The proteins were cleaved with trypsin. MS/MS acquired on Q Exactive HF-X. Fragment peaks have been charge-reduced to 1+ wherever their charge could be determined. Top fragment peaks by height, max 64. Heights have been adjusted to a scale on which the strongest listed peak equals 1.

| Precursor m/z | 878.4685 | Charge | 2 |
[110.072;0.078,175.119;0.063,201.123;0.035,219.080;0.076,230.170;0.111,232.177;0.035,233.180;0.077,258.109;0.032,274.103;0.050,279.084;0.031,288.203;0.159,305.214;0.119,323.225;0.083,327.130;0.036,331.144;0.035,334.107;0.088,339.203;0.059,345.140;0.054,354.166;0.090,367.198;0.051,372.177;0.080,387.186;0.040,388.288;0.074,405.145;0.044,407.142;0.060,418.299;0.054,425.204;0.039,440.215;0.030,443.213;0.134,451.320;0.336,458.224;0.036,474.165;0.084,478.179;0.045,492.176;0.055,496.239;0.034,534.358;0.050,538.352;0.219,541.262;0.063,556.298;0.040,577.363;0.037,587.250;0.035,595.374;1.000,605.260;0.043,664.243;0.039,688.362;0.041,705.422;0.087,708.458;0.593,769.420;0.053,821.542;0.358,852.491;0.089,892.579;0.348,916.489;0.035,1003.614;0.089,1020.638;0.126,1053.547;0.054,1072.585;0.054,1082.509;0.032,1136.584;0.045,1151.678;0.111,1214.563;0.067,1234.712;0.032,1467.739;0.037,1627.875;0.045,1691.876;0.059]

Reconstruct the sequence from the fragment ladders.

Precursor at m/z 878.4685 and 2+, hence neutral mass 1754.922 Da.

The y series is read from the C-terminus and starts from water plus a proton (19.018):
y1 451.320: +432.302 = K(+304.21)
y2 538.352: +87.032 = S
y3 595.374: +57.022 = G
y4 708.458: +113.084 = L/I
y5 821.542: +113.084 = L/I
y6 892.579: +71.037 = A
y7 1020.638: +128.059 = Q
y8 1151.678: +131.040 = M
The last y ion falls 604.25 short of MH+, which corresponds to a gap of unknown composition

Reading the b ions from the N-terminus, with a proton (1.007) as the start:
b2 201.123: +200.116 = possibly L/I + S, or T + V
b? 387.186: +186.063 = possibly W, or A + D, or E + G
b? 458.224: +71.038 = A
b? 605.260: +147.036 = M(+15.99)

Sequence with mass gaps: [200.116 Da][186.063 Da]AM(ox)MQALLGSK(tmtpro). Any L could be I.

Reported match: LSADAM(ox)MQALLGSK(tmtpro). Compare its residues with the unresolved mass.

200.116 Da is LS, whose residues add up to 200.116.
186.063 Da is AD, whose residues add up to 186.064.
Whole peptide: calculated 1754.923 Da, measured 1754.922.

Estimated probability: 99%
Ions assigned: 451.320 -> y1 | 538.352 -> y2 | 595.374 -> y3 | 708.458 -> y4 | 821.542 -> y5 | 892.579 -> y6 | 1020.638 -> y7 | 1151.678 -> y8 | 201.123 -> b2 | 387.186 -> b4 | 458.224 -> b5 | 605.260 -> b6 | 577.363 -> y3-H2O | 1003.614 -> y7-NH3 | 1234.712 -> y9-CH4SO | 1467.739 -> y11-NH3 | 440.215 -> b5-H2O | 541.262 -> b6-CH4SO | 587.250 -> b6-H2O | 219.080 -> int AM(ox) | 258.109 -> int ADA | 274.103 -> int SAD | 279.084 -> int M(ox)M | 331.144 -> int MQA | 334.107 -> int DAM(ox) | 345.140 -> int SADA | 405.145 -> int ADAM(ox) | 407.142 -> int M(ox)MQ | 478.179 -> int AM(ox)MQ | 305.214 -> cleaved tag